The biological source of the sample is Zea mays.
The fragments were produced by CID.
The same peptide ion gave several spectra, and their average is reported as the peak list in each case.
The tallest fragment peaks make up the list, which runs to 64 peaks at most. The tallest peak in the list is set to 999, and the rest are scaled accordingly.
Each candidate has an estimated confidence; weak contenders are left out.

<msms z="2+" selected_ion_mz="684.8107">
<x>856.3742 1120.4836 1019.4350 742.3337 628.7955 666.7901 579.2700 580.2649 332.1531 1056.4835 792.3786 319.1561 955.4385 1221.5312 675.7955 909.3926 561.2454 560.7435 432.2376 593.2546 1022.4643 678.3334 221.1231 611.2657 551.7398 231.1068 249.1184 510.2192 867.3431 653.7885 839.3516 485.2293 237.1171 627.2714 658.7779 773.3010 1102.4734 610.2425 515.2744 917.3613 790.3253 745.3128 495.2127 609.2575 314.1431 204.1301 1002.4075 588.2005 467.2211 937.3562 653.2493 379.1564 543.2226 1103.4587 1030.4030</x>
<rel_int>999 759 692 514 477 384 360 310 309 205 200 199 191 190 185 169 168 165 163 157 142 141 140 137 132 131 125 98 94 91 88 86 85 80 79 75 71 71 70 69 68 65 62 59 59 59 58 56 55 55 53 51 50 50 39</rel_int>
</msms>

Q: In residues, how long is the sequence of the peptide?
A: It has 11 residues.

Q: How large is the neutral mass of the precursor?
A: Taking the proton mass 1.00728 off the m/z and then multiplying by 2 gives 1367.607 Da.

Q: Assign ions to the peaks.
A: 204.1301 y2 +GK | 319.1561 y3 +D | 432.2376 y4 +I | 579.2700 y5 +M[Oxidation] | 742.3337 y6 +Y | 856.3742 y7 +N | 1019.4350 y8 +Y | 510.2192 y8²⁺ | 1120.4836 y9 +T | 560.7435 y9²⁺ | 1221.5312 y10 +T | 611.2657 y10²⁺ | 249.1184 b2 +FT | 627.2714 b5 +TYN | 790.3253 b6 +Y | 937.3562 b7 +M[Oxidation] | 515.2744 y5-CH4SO | 678.3334 y6-CH4SO | 792.3786 y7-CH4SO | 839.3516 y7-NH3 | 955.4385 y8-CH4SO | 1002.4075 y8-NH3 | 1056.4835 y9-CH4SO | 1102.4734 y9-H2O | 1103.4587 y9-NH3 | 551.7398 y9-H2O²⁺ | 231.1068 b2-H2O | 332.1531 b3-H2O | 495.2127 b4-H2O | 609.2575 b5-H2O | 610.2425 b5-NH3 | 773.3010 b6-NH3 | 221.1231 a2 | 675.7955 prec-H2O²⁺ | 379.1564 int TYN | 588.2005 int YNYM[Oxidation] | 561.2454 y9²⁺ iso1

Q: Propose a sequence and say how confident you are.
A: {"FTTYNYM[Oxidation]IDGK": "high"}